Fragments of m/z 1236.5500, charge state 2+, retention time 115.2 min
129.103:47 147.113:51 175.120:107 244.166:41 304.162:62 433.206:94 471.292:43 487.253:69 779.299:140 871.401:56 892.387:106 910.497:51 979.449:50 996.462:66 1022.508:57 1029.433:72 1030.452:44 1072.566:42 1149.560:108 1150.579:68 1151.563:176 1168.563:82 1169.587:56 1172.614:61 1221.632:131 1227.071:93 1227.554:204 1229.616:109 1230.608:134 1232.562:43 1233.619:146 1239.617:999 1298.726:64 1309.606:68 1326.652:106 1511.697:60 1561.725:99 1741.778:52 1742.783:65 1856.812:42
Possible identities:
- ASTNIQDTEGNTPLHLAC[Carbamidomethyl]DEER selected as M+1 - tentative
- ASTNIQ[Deamidated]DTEGNTPLHLAC[Carbamidomethyl]DEER - tentative
Either deamidation, or the instrument picked a heavier isotope.
Source protein: 26S proteasome non-ATPase regulatory subunit 10 (PSMD10, O75832)
Position in protein: 163-184
Taxon: Homo sapiens
Measured neutral mass: 2471.085 Da (M+1 peak)
Assigned peaks (top candidate):
ion	m/z
y1	175.120
y2	304.162
y3	433.206
b5	487.253
y6	779.299
y15^2	871.401
y7	892.387
precursor-NH3^2	1227.554
y13	1511.697
b15-H2O	1561.725
y15	1741.778
y15 13C	1742.783
y16	1856.812

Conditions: Sample origin: Homo sapiens. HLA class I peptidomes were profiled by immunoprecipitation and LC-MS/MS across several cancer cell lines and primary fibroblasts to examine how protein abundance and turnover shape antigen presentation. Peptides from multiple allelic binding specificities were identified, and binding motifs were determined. The sample: material: cells; extract: HLA class I bound peptides (immunoprecipitation); fraction: SCX fraction 1. The technique used to fragment the peptides was HCD.